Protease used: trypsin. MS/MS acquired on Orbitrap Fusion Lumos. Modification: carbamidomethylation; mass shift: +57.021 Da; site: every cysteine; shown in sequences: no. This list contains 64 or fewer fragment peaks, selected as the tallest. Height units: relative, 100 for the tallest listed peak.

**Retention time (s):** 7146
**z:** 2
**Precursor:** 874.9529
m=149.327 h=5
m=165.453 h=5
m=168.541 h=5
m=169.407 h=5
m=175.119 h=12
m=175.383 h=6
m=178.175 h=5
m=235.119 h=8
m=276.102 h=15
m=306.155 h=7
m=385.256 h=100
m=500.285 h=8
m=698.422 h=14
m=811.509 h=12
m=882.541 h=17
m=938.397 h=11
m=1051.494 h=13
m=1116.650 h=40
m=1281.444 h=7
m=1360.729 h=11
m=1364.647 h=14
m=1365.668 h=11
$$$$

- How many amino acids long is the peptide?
  16 amino acid residues.

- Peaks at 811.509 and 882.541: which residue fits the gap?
  Gap: 71.032 | Match: alanine (A) | Residue mass: 71.037

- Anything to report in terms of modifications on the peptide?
  No reportable modification.

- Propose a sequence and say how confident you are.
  {"SGMIDEPHAIVVDPLR": "99%"}

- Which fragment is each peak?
  175.119  y1
235.119  int(PH)
276.102  b3
306.155  int(PHA)
385.256  y3
500.285  y4
698.422  y6
811.509  y7
882.541  y8
938.397  b9
1051.494  b10
1116.650  y10
1360.729  y12
1364.647  b13